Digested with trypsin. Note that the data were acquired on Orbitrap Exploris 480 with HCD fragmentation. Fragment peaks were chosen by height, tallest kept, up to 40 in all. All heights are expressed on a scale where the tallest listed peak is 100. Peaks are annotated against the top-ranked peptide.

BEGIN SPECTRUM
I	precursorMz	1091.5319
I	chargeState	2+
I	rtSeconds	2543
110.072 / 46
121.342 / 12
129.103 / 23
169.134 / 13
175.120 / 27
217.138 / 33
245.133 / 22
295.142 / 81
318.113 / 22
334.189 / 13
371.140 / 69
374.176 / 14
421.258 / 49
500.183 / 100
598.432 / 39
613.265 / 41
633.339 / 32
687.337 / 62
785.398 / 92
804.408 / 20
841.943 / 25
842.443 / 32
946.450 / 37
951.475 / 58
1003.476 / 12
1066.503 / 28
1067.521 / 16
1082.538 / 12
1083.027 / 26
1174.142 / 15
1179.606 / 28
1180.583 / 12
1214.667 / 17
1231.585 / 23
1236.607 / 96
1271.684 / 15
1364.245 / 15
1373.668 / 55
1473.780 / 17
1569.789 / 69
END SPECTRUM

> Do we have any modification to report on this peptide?
Yes, it bears cyclisation to pyroglutamate on the N-terminus.

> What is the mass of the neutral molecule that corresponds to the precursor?
Result 2181.049 Da; calc: (m/z − 1.00728) × 2.

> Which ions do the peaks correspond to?
175.120 [y(1) +R], 421.258 [y(3) +FV], 633.339 [y(5) +PD], 804.408 [y(7) +GN], 951.475 [y(8) +F], 1066.503 [y(9) +D], 1236.607 [y(11) +GL], 1373.668 [y(12) +H], 687.337 [y(12)²⁺], 1569.789 [y(14) +PV], 785.398 [y(14)²⁺], 841.943 [y(15)²⁺ +L], 371.140 [b(4)], 500.183 [b(5) +E], 613.265 [b(6) +L], 946.450 [b(9) +PVH], 1003.476 [b(10) +G], 1231.585 [b(12) +LD], 318.113 [internal GME], 334.189 [internal PVH], 374.176 [internal MEL], 110.072 [imm(H)], 842.443 [y(15)²⁺+i]

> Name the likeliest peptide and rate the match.
  [-17.0265]-QAGMELPVHGLDFGNPDFVR, 99%

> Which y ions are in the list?
y1, y3, y5, y7, y8, y9, y11, y12, y14 and y15.

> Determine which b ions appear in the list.
b4, b5, b6, b9, b10 and b12.

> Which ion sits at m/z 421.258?
m/z 421.258 is labelled y(3), which refers to the last 3 residues (FVR), charge 1+.